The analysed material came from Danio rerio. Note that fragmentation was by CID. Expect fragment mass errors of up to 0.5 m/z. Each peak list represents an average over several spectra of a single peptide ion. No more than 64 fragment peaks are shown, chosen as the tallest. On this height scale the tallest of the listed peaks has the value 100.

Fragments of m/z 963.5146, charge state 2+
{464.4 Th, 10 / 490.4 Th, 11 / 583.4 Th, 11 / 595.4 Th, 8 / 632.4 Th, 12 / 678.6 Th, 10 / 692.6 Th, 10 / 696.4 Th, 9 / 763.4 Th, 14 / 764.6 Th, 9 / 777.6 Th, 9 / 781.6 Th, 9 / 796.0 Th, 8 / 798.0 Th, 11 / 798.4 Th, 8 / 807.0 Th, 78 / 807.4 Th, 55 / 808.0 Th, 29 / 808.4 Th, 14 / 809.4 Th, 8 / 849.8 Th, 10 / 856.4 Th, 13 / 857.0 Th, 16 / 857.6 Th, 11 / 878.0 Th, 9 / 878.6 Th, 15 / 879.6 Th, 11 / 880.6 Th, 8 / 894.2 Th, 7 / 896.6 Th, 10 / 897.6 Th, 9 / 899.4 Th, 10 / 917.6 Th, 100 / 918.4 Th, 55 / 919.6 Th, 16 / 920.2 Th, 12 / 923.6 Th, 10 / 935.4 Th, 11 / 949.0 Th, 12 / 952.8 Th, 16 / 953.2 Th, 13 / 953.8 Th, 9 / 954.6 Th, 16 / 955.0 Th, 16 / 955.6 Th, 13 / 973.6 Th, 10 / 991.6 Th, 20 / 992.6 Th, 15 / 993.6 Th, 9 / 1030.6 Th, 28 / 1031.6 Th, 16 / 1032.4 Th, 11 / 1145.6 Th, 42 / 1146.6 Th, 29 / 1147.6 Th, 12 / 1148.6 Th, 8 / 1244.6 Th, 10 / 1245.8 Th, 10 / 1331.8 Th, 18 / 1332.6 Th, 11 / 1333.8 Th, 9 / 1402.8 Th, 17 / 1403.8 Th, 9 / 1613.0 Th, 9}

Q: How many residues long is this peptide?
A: It has 18 residues.

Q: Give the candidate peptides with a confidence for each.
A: ITVPIASVDIPSGWDVEK (prob. 99%)

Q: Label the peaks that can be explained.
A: y4 at 490.4, b6 at 595.4, b8 at 781.6, y15^2+ at 807.0, b9-H2O at 878.6, b9 at 896.6, y8 at 917.6, y8 isotope at 918.4, precursor-H2O^2+ at 954.6, b10-H2O at 991.6, b10-H2O isotope at 992.6, y9 at 1030.6, y9 isotope at 1031.6, y10 at 1145.6, y10 isotope at 1146.6, y11 at 1244.6, y12 at 1331.8, y13 at 1402.8, y13 isotope at 1403.8, y15 at 1613.0

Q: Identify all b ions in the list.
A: b6, b8 and b9.

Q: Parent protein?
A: NAD(P)H-hydrate epimerase (naxe, Q6DHK1), residues 205 to 222.

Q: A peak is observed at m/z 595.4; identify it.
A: m/z: 595.4 | Ion: b6 | Description: the first 6 residues (ITVPIA), charge 1+

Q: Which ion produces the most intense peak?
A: The peak at m/z 917.6 is assigned to y8, which represents the last 8 residues (PSGWDVEK), charge 1+.